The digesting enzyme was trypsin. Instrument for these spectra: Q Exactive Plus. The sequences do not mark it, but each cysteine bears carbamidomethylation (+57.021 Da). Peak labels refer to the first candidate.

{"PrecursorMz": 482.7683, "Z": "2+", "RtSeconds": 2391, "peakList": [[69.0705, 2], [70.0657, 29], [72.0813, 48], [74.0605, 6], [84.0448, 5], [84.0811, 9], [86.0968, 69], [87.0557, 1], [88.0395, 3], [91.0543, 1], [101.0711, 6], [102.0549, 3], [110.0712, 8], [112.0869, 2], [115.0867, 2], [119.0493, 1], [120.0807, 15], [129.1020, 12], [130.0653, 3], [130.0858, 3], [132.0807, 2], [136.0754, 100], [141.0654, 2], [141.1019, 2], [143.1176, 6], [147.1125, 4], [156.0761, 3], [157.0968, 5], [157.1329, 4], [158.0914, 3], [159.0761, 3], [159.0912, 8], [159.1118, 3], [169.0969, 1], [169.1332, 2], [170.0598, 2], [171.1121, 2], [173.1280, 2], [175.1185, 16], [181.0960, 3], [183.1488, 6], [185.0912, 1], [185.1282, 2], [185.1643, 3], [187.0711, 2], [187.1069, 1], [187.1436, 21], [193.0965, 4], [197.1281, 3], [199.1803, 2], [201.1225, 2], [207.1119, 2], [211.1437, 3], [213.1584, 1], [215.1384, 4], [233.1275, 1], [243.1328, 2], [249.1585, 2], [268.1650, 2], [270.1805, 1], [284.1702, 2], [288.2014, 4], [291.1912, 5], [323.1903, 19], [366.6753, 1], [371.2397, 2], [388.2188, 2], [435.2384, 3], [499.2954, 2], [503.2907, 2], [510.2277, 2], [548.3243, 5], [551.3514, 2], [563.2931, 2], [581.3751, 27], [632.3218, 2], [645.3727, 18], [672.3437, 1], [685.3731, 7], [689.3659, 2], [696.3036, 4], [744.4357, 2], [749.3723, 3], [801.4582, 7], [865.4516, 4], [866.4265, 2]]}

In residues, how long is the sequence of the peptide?
Residues: 8.

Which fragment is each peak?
{"70.0657": "imm P", "72.0813": "imm V", "86.0968": "imm L/I", "112.0869": "imm R-NH3", "129.1020": "a2", "136.0754": "imm Y", "157.0968": "b2", "158.0914": "y1-NH3", "175.1185": "y1", "183.1488": "internal-PL-CO", "211.1437": "internal-PL", "288.2014": "y2", "291.1912": "y5-CH4SO++", "323.1903": "y5++", "371.2397": "y3-CH4SO", "435.2384": "y3", "548.3243": "y4", "581.3751": "y5-CH4SO", "645.3727": "y5", "744.4357": "y6-CH4SO", "801.4582": "y7-CH4SO", "865.4516": "y7"}

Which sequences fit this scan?
VGYPLM[Oxidation]IR (very strong, 99%)

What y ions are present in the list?
y1, y2, y3, y4, y5 and y7.

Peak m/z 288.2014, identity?
The ion y2 gives the peak at m/z 288.2014; it corresponds to the last 2 residues (IR), charge 1+.

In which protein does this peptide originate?
Carbamoyl phosphate synthase arginine-specific large chain (PHATRDRAFT_24195, B7GEG8), residues 534 to 541.

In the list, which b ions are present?
b2.